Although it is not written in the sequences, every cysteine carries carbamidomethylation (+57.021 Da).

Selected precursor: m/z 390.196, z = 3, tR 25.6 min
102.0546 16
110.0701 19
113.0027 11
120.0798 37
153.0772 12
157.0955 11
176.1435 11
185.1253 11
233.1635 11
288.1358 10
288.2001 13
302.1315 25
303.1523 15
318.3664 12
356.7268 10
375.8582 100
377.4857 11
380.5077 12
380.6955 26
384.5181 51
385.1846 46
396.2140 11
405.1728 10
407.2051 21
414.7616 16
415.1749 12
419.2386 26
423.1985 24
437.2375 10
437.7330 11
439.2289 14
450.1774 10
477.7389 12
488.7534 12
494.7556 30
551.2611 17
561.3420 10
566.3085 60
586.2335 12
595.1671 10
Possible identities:
- (carb)-HDLGHFMLR | fairly high
Mods: carbamylation on the N-terminus | Molecular formula: C51H77N17O13S | Monoisotopic mass: 1167.5607 Da | Share of listed intensity explained: 39% | Bonds covered: 6 of 8 | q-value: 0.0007 | Protein match: Flavin reductase (NADPH) (BLVRB, P30043) | Residues: 179-187
Labelled peaks:
y2 288.2001
y3 419.2386
y4 566.3085
y6²⁺ 380.6955
y7²⁺ 437.2375
y8²⁺ 494.7556
b5²⁺ 302.1315
a1 153.0772
prec-NH3³⁺ 384.5181
Imm-H 110.0701
Imm-F 120.0798

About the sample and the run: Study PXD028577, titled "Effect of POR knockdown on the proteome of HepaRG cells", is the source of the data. The sample material stems from Homo sapiens. Recorded for this sample: strain: HepaRG; material: differentiated HepaRG cells. Protease used: trypsin. These spectra were measured on 6550 iFunnel Q-TOF LC/MS.